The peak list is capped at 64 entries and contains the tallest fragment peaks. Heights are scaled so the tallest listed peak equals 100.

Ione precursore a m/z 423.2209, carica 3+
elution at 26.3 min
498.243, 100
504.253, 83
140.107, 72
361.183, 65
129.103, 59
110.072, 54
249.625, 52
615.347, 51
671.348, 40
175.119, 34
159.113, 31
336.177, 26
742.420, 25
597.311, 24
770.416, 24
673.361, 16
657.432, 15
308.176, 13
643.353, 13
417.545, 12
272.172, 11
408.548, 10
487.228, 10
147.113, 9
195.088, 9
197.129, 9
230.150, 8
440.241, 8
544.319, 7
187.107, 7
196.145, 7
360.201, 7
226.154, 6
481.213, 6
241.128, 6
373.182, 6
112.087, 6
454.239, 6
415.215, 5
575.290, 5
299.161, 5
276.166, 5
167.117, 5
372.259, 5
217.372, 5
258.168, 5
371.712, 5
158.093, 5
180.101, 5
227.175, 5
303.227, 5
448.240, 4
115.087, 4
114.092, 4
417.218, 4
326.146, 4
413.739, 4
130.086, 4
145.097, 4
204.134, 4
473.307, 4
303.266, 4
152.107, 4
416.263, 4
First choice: TRDNK[Propionyl]VHGER
Certainty: 90%
Monoisotopic mass: 1266.6429 Da; Precursor error: -1.6 ppm; Cleavages seen: 6 of 9; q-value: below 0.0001; Protein: Threonine--tRNA ligase 1, cytoplasmic (TARS1, P26639); Residues the ladder does not order: T1-D3, G8-E9
Assignments:
498.243 y4
361.183 y3
110.072 H immonium
249.625 y4(2+)
671.348 b5
175.119 y1
336.177 b5(2+)
742.420 a6
597.311 y5
770.416 b6
643.353 a5
417.545 parent-NH3(3+)
487.228 b4
195.088 int(HG)
481.213 y4-NH3
241.128 b2-NH3
373.182 b3
112.087 R-NH3 immonium
454.239 b7(2+)
575.290 y9-NH3(2+)
299.161 y5(2+)
158.093 y1-NH3
448.240 y7(2+)
417.218 parent-H2O(3+)

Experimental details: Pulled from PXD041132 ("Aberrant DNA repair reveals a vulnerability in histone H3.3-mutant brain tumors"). The specimen is from Homo sapiens. Total extracts run on SDS-PAGE; histone and SNAP-H3.3 bands excised, propionylated, trypsin digested, C8 StageTip cleaned; C18 nanoLC 50-min gradient, Q Exactive HF DDA top10. Conditions of this sample: strain: U2OS; material: cells (histone gel bands from total extract). Cleaved with trypsin. Measured on Q Exactive HF (HCD).